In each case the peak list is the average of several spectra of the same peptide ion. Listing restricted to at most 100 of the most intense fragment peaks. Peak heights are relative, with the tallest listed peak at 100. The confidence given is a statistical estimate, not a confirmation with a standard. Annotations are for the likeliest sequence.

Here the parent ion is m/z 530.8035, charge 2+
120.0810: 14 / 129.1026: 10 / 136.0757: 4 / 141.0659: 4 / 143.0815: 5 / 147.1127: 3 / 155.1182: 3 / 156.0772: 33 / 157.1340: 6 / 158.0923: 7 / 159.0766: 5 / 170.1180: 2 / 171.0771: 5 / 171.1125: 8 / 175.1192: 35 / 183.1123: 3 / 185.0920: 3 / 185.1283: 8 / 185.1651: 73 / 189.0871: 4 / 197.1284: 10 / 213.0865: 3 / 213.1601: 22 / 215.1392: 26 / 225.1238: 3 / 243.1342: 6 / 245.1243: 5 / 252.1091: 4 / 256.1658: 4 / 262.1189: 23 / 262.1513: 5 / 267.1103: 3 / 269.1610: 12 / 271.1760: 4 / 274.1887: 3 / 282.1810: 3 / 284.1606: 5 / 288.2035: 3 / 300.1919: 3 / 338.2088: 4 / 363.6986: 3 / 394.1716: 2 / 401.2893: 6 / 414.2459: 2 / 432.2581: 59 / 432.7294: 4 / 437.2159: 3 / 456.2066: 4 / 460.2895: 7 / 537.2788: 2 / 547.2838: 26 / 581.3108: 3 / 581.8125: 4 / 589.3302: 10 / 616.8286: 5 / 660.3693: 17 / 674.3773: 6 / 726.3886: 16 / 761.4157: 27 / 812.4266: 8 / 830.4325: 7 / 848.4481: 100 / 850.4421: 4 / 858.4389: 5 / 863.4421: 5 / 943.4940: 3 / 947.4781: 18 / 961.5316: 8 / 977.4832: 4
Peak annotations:
| m/z | ion |
|---|---|
| 158.0923 | y1-NH3 |
| 171.0771 | int ST-H2O |
| 171.1125 | int GI |
| 175.1192 | y1 |
| 185.1651 | a2 |
| 189.0871 | int ST |
| 197.1284 | int TL-H2O |
| 213.1601 | b2 |
| 215.1392 | int TL |
| 245.1243 | y2-NH3 |
| 262.1513 | y2 |
| 282.1810 | b3-H2O |
| 300.1919 | b3 |
| 414.2459 | y4-H2O |
| 432.2581 | y4 |
| 547.2838 | y5 |
| 660.3693 | y6 |
| 761.4157 | y7 |
| 830.4325 | y8-H2O |
| 848.4481 | y8 |
| 961.5316 | y9 |
Candidates, best first: {"VLSTLDGISR": 0.99}
Elemental formula: C45H81N13O16
Theoretical neutral mass: 1059.5924 Da
Cleavages seen: 8 of 9
Organism: Escherichia coli

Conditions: This sample is of Escherichia coli origin. Fragment ions were generated by HCD.